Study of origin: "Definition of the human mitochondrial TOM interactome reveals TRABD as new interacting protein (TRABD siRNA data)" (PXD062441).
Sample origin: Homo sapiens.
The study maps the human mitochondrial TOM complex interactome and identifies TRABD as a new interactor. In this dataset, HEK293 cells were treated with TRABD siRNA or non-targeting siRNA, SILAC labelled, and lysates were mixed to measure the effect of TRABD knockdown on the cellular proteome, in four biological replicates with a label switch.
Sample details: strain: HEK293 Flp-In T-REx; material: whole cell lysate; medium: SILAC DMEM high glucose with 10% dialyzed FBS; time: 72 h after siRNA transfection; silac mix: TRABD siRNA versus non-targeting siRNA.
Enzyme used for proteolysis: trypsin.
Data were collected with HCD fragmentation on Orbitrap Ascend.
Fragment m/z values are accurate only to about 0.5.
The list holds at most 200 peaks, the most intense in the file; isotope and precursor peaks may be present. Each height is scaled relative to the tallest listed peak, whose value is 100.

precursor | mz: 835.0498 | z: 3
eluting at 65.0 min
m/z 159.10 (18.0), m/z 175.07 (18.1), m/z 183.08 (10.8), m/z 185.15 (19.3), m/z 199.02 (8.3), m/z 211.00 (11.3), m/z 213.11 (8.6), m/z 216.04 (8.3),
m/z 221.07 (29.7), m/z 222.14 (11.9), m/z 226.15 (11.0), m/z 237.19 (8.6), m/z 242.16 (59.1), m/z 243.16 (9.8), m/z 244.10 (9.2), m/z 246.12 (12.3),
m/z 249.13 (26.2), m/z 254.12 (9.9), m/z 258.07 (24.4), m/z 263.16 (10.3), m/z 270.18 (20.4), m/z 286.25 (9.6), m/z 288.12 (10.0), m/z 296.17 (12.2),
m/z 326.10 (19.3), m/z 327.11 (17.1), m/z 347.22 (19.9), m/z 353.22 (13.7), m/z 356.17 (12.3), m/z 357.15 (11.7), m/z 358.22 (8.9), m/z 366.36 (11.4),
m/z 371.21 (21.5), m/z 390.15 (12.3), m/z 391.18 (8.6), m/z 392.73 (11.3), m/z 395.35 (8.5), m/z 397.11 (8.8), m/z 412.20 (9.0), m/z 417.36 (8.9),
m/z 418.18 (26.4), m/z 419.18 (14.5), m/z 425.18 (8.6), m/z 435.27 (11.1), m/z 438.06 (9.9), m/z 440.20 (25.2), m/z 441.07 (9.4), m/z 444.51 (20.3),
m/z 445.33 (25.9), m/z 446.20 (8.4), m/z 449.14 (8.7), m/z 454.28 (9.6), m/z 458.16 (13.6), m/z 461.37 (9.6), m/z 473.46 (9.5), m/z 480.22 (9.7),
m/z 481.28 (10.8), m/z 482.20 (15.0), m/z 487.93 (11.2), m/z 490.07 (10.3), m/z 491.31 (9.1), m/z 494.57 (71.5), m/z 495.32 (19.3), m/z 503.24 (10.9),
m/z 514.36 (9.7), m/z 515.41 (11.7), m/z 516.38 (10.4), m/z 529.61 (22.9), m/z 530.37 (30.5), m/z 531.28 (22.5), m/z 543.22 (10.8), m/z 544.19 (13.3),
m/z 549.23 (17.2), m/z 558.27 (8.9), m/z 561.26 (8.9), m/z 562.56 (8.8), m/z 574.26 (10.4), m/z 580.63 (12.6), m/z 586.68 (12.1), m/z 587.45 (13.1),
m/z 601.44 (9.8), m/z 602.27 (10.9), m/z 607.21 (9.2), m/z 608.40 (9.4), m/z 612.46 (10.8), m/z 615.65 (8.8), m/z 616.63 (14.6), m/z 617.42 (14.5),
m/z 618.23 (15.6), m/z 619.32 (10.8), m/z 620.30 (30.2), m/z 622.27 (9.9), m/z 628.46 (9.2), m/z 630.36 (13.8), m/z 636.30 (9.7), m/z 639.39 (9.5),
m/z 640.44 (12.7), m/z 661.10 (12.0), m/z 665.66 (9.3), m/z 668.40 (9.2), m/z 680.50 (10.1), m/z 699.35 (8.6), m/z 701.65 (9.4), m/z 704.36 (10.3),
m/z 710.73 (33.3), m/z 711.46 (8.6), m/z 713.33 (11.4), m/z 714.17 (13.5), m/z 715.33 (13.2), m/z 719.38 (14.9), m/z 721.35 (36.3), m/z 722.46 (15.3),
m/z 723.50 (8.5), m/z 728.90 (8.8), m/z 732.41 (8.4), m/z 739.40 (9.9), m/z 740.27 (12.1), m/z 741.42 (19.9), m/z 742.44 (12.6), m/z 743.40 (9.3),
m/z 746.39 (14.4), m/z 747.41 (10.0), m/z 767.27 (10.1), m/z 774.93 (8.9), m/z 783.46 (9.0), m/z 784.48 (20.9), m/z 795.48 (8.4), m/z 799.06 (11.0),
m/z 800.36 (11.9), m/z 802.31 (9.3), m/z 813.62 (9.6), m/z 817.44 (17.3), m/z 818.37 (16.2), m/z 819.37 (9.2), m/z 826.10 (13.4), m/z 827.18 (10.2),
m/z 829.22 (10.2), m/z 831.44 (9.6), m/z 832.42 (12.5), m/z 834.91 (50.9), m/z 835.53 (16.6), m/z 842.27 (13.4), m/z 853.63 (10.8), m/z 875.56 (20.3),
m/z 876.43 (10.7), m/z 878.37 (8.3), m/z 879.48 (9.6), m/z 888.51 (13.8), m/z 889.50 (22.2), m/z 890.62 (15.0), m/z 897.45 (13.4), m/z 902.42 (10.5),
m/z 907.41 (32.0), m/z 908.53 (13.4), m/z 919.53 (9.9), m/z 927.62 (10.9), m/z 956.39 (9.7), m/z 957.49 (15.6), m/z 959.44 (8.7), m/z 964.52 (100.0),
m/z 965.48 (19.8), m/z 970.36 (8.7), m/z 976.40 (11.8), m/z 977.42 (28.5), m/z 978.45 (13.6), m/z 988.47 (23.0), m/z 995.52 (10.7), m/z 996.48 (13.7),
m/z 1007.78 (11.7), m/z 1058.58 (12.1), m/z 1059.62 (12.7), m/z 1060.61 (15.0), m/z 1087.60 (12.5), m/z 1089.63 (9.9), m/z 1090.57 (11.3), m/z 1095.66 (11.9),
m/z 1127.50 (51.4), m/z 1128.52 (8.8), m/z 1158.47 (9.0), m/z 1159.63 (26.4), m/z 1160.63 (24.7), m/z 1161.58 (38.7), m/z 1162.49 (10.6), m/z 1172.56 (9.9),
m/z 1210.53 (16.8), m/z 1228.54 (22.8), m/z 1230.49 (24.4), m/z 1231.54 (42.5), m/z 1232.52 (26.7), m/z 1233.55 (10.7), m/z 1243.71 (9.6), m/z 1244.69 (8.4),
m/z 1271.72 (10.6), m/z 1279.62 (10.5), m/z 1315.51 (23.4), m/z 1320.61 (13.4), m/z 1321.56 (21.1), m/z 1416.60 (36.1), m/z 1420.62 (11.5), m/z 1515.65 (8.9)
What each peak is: y1 175.07, y3 435.27, y4 549.23, y5 620.30, y6 721.35, y7 907.41, y8 964.52, y9 1127.50, y10 1228.54, y11 1315.51, y12 1416.60, y13 1515.65, b2 270.18, b3 371.21, b8 988.47, b9 1087.60, b14^2 799.06, y6-17 704.36, b3-18 353.22, a2 242.16, immonium W 159.10, y6 isotope 722.46, y7 isotope 908.53, y8 isotope 965.48, y9 isotope 1128.52
Candidate: (cam)-LVTSPC(cam)C(cam)IVTSTYGWTANMER (confidence 65%)